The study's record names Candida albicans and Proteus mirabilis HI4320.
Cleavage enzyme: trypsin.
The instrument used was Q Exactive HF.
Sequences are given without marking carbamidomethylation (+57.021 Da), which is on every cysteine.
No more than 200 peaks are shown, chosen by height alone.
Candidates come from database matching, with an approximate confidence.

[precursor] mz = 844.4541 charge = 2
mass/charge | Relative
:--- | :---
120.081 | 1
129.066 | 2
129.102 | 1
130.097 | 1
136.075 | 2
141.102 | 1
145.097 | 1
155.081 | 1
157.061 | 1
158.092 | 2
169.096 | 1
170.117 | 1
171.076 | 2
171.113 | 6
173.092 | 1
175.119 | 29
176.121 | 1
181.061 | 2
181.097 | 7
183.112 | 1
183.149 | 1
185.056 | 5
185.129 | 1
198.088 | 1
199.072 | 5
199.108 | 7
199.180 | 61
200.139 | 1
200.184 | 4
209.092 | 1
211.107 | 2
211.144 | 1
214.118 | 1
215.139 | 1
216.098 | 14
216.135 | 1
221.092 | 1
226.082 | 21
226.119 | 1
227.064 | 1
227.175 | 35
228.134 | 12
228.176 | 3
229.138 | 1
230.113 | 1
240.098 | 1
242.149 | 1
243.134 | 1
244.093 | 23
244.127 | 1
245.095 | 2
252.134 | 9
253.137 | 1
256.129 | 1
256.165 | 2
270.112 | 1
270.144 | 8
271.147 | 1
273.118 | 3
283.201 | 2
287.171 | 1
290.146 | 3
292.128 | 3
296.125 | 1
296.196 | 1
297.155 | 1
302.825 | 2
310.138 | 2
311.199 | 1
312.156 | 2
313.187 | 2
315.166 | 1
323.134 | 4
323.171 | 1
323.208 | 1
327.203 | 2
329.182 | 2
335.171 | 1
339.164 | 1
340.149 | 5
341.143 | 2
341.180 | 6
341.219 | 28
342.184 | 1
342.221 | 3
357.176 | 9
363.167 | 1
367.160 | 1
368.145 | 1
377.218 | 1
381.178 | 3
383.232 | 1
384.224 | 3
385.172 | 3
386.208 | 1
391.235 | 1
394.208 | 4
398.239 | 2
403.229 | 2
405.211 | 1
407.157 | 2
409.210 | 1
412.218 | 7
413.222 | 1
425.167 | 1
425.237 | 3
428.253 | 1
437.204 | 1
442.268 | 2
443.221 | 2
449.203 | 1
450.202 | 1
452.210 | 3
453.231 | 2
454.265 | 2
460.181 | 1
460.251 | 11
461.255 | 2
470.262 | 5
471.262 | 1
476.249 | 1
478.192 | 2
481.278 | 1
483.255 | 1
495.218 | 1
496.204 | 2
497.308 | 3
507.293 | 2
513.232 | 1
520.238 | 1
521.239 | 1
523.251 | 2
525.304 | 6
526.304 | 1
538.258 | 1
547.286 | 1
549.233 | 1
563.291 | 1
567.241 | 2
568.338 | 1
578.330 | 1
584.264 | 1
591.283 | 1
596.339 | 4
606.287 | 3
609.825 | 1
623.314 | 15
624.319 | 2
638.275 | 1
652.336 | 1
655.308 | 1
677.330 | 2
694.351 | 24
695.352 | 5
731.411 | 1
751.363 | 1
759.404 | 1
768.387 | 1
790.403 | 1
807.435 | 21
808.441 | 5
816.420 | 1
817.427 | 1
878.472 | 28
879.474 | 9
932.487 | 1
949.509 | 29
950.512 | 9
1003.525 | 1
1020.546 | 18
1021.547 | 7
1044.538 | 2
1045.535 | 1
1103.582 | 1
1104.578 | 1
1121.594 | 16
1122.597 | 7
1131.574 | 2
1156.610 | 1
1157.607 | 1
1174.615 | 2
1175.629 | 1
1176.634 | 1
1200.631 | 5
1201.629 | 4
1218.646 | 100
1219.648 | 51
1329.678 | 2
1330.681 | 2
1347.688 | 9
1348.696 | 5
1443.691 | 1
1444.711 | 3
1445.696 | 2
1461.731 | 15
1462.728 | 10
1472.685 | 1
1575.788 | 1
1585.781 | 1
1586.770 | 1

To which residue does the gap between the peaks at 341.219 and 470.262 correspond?
The gap amounts to 129.043; the matching residue is glutamate (E) at residue mass 129.043.

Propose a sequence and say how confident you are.
1. IINEPTAAALAYGLDR, 0.99

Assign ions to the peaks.
175.119,y1+
290.146,y2+
403.229,y3+
460.251,y4+
623.314,y5+
694.351,y6+
807.435,y7+
878.472,y8+
949.509,y9+
1020.546,y10+
1121.594,y11+
1218.646,y12+
609.825,y12++
1347.688,y13+
1461.731,y14+
227.175,b2+
341.219,b3+
470.262,b4+
158.092,y1-NH3+
273.118,y2-NH3+
443.221,y4-NH3+
606.287,y5-NH3+
677.330,y6-NH3+
790.403,y7-NH3+
932.487,y9-NH3+
1003.525,y10-NH3+
1103.582,y11-H2O+
1200.631,y12-H2O+
1329.678,y13-H2O+
1444.711,y14-NH3+
323.208,b3-H2O+
453.231,b4-NH3+
199.180,a2+
442.268,a4+
145.097,internal TA-CO
155.081,internal TA-H2O
171.113,internal GL
173.092,internal TA
181.097,internal PT-H2O
185.129,internal AL
199.108,internal PT
200.139,internal IN-CO
214.118,internal AAA
216.098,internal NE-CO
221.092,internal YG
226.082,internal NE-H2O
226.119,internal TAA-H2O
228.134,internal IN
244.093,internal NE
244.127,internal TAA
252.134,internal PTA-H2O
256.165,internal AAL
270.144,internal PTA
292.128,internal AYG
315.166,internal TAAA
323.134,internal NEP-H2O
327.203,internal AAAL
339.164,internal INE-H2O
341.143,internal NEP
341.180,internal PTAA
357.176,internal INE
405.211,internal LAYG
412.218,internal PTAAA
449.203,internal YGLD
525.304,internal PTAAAL
136.075,imm(Y)
176.121,y1+ isotope
200.184,a2+ isotope
228.176,b2+ isotope
229.138,internal IN isotope
245.095,internal NE isotope
253.137,internal PTA-H2O isotope
271.147,internal PTA isotope
342.184,internal PTAA isotope
342.221,b3+ isotope
413.222,internal PTAAA isotope
461.255,y4+ isotope
471.262,b4+ isotope
526.304,internal PTAAAL isotope
624.319,y5+ isotope
695.352,y6+ isotope
808.441,y7+ isotope
879.474,y8+ isotope
950.512,y9+ isotope
1021.547,y10+ isotope
1104.578,y11-H2O+ isotope
1122.597,y11+ isotope
1201.629,y12-H2O+ isotope
1219.648,y12+ isotope
1330.681,y13-H2O+ isotope
1348.696,y13+ isotope
1462.728,y14+ isotope

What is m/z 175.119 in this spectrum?
The ion y1+ gives the peak at m/z 175.119; it corresponds to the last residue (R), charge 1+.

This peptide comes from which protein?
Chaperone protein DnaK (dnaK, B4F2V5, Proteus mirabilis), residues 168 to 183.